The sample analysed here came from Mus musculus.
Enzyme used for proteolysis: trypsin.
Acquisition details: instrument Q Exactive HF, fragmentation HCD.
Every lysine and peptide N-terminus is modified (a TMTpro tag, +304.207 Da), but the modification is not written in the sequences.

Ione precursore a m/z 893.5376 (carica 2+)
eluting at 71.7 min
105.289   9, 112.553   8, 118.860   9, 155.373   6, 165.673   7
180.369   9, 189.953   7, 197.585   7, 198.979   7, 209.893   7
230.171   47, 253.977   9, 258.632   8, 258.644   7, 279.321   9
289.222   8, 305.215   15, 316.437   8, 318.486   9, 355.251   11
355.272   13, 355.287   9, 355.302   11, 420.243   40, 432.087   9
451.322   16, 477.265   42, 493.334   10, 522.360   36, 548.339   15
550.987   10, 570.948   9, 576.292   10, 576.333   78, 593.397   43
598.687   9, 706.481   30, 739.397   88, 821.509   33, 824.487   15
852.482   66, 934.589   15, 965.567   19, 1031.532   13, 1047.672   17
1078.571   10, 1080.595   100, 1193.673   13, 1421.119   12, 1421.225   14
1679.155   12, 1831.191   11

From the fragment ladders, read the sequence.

For the precursor at m/z 893.5376 in charge state 2+, the neutral mass is 1785.061 Da.

y ions in order from the C-terminus, measured from water plus a proton (19.018):
y1 451.322: +432.304 = K(+304.21)
y2 522.360: +71.038 = A
y3 593.397: +71.037 = A
y4 706.481: +113.084 = L/I
y5 821.509: +115.028 = D
y6 934.589: +113.080 = L/I
y7 1047.672: +113.083 = L/I
Taking the last y ion from MH+ leaves 738.40 = a stretch of undetermined residues

b series, read from the N-terminus, beginning at a proton (1.007):
b1 420.243: +419.236 = D with the terminal +304.21
b2 477.265: +57.022 = G
b3 576.333: +99.068 = V
b4 739.397: +163.064 = Y
b5 852.482: +113.085 = L/I
b6 965.567: +113.085 = L/I
b7 1080.595: +115.028 = D
b8 1193.673: +113.078 = L/I
Mass difference, last b ion to MH+ minus H2O: 574.38 = a stretch of undetermined residues

The peptide that matches is DGVYILDLAAK, with a calculated mass of 1785.053 Da. Telling L from I takes more than these masses.

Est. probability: 0.99
What each peak is: tag ion at 305.215 | b1 at 420.243 | y1 at 451.322 | b2 at 477.265 | y2 at 522.360 | a3 at 548.339 | b3 at 576.333 | y3 at 593.397 | y4 at 706.481 | b4 at 739.397 | y5 at 821.509 | a5 at 824.487 | b5 at 852.482 | y6 at 934.589 | b6 at 965.567 | y7 at 1047.672 | b7 at 1080.595 | b8 at 1193.673